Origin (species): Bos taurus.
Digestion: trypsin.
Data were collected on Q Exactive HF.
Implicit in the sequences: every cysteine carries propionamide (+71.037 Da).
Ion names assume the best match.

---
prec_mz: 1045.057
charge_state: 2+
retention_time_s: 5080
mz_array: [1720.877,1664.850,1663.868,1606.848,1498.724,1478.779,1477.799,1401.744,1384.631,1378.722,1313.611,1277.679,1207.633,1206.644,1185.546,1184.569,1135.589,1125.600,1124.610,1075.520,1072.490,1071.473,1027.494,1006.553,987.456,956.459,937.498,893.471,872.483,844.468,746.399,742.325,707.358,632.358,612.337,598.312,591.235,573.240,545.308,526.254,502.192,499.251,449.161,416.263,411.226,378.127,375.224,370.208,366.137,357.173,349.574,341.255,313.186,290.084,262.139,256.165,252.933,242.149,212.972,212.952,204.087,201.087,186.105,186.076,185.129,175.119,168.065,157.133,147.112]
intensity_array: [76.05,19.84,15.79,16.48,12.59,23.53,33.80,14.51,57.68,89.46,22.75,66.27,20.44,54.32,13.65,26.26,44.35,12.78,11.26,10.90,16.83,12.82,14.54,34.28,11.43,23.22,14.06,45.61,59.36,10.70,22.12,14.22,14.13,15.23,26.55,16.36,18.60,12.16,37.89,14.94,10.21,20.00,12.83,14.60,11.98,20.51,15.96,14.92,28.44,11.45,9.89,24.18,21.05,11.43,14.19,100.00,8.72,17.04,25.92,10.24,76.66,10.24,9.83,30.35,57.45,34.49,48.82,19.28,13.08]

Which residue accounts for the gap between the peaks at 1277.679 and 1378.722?
The step is 101.043; threonine (T) has residue mass 101.048 and matches it.

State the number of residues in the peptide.
Residue count: 21.

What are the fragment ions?
147.112 is y1 | 262.139 is y2 | 375.224 is y3 | 632.358 is y6 | 746.399 is y7 | 893.471 is y8 | 1006.553 is y9 | 1135.589 is y10 | 1206.644 is y11 | 1277.679 is y12 | 1378.722 is y13 | 1477.799 is y14 | 1606.848 is y15 | 1663.868 is y16 | 1720.877 is y17 | 185.129 is b2 | 256.165 is b3 | 612.337 is b7 | 157.133 is a2 | 201.087 is int AE | 242.149 is int AIG | 313.186 is int AAIG

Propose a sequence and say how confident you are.
LAAIGGEVTAAELFNSGIIDK
Reliability: 99%
Not ruled out: none
Probably mixed in: AAFDDAIAELDTLSEESYK, 2+, precursor 1044.48. Ions: 526.254 is y4 | 742.325 is y6 | 956.459 is y8 | 1184.569 is y10 | 1313.611 is y11